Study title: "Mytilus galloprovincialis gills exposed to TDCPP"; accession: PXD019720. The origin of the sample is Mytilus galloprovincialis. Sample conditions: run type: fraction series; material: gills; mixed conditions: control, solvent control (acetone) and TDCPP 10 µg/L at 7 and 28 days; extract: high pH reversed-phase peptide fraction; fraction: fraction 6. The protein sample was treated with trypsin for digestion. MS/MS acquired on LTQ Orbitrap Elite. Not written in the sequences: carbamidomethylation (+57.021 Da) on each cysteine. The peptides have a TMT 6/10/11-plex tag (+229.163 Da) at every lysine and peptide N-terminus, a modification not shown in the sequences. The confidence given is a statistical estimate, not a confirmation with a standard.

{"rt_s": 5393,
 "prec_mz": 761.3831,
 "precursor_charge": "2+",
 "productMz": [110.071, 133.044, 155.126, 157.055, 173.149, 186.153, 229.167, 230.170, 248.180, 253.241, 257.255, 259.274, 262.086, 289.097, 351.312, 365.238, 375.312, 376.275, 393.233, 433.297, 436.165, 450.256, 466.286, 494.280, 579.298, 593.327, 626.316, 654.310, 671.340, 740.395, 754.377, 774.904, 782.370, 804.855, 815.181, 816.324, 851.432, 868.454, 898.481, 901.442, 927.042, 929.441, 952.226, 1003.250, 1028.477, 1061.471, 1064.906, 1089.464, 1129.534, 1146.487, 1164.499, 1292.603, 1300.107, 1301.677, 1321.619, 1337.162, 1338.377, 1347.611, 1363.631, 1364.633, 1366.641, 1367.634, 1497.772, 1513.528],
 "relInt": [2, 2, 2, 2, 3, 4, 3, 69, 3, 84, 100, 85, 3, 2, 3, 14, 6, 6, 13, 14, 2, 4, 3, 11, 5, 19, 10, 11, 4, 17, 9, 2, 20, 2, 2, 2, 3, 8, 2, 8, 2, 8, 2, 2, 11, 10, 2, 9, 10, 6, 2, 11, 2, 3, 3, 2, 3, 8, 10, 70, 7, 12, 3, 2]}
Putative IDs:
  YTCQFCGK (confidence 0.99)
PTMs: only the fixed ones
Chemical formula: C61[13C]8H106N14[15N]2O18S2
Mass error: -0.3 ppm
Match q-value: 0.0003
Protein match: Large subunit ribosomal protein L37Ae (MGAL_10B028902, A0A8B6EP29)
Location: 37-44
Protein's organism: Mytilus galloprovincialis
Residues whose order the peaks leave open: none
Peak assignments:
  133.04 Imm-C(cam)
  230.17 intact tag
  365.24 a1
  376.28 y1
  393.23 b1
  433.30 y2
  436.17 internal CQF
  466.29 a2
  494.28 b2
  593.33 y3
  626.32 a3
  654.31 b3
  740.40 y4
  754.38 a4
  782.37 b4
  851.43 y5-NH3
  868.45 y5
  901.44 a5
  929.44 b5
  1028.48 y6
  1061.47 a6
  1089.46 b6
  1129.53 y7
  1146.49 b7